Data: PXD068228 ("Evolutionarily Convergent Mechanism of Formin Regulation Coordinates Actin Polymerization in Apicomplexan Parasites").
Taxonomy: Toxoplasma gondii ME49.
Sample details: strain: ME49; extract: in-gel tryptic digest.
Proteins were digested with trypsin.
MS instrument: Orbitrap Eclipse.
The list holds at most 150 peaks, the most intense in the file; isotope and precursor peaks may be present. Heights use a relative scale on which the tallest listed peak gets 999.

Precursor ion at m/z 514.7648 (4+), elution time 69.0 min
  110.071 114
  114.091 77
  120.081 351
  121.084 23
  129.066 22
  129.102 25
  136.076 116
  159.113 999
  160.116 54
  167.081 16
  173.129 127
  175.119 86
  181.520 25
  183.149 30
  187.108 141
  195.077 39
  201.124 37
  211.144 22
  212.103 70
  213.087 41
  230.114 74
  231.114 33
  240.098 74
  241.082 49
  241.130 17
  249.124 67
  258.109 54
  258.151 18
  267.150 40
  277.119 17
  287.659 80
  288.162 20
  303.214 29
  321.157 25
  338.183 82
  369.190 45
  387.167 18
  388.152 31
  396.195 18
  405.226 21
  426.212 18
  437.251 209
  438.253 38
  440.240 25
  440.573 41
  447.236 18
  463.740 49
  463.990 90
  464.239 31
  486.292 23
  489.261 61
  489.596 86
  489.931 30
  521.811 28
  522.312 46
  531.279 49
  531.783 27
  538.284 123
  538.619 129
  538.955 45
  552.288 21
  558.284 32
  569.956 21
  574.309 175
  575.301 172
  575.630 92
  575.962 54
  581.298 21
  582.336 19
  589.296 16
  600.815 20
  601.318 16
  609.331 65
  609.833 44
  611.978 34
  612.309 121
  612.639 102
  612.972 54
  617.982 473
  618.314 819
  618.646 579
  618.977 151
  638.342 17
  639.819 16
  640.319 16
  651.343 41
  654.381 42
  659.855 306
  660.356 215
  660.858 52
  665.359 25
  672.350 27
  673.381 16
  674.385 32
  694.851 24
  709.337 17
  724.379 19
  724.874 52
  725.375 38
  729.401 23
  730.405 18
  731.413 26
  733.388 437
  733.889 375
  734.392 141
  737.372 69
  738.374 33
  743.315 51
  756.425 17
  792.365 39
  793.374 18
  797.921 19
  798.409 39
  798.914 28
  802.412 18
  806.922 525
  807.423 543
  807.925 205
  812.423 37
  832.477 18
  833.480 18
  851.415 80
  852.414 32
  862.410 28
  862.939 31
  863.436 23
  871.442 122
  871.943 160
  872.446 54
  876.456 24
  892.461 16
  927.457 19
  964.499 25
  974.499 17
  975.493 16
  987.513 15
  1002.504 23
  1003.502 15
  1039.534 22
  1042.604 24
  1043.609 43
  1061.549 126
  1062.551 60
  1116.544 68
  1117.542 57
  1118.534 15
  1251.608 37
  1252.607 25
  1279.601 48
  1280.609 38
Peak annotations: 175.119 (y1+); 338.183 (y2+); 437.251 (y3+); 574.309 (y4+); 287.659 (y4++); 737.372 (y5+); 369.190 (y5++); 851.415 (y6+); 426.212 (y6++); 964.499 (y7+); 1061.549 (y8+); 531.279 (y8++); 609.331 (y9++); 659.855 (y10++); 440.240 (y10+++); 733.388 (y11++); 489.261 (y11+++); 806.922 (y12++); 538.284 (y12+++); 871.442 (y13++); 581.298 (y13+++); 187.108 (b2+); 321.157 (y2-NH3+); 600.815 (y9-NH3++); 724.379 (y11-H2O++); 724.874 (y11-NH3++); 797.921 (y12-H2O++); 798.409 (y12-NH3++); 862.939 (y13-NH3++); 159.113 (a2+); 183.149 (internal PI-CO); 211.144 (internal PI); 230.114 (internal QE-CO); 231.114 (internal FT-H2O); 240.098 (internal QE-H2O); 249.124 (internal FT); 258.109 (internal QE); 277.119 (internal EF); 405.226 (internal FTR); 110.071 (imm. H); 120.081 (imm. F); 136.076 (imm. Y); 121.084 (imm. F 13C); 160.116 (a2+ 13C); 288.162 (y4++ 13C); 438.253 (y3+ 13C); 489.596 (y11+++ 13C); 489.931 (y11+++ 13C2); 531.783 (y8++ 13C); 538.619 (y12+++ 13C); 538.955 (y12+++ 13C2); 601.318 (y9-NH3++ 13C); 609.833 (y9++ 13C); 660.356 (y10++ 13C); 660.858 (y10++ 13C2); 725.375 (y11-NH3++ 13C); 733.889 (y11++ 13C); 734.392 (y11++ 13C2); 738.374 (y5+ 13C); 798.914 (y12-NH3++ 13C); 807.423 (y12++ 13C); 807.925 (y12++ 13C2); 852.414 (y6+ 13C); 863.436 (y13-NH3++ 13C); 871.943 (y13++ 13C); 872.446 (y13++ 13C2); 1062.551 (y8+ 13C)
Suggested sequence: SVQEFFTRPINYHVYR, confident, 99%
Calculated mass: 2055.0326 Da; Share of listed intensity explained: 61%; Bond coverage: 14 of 15; Protein: phosphatidylserine decarboxylase (TGME49_269920, S8F4I9); Protein positions: 472-487; Observed mass: 2055.030 Da; Residues whose order the peaks leave open: S1-V2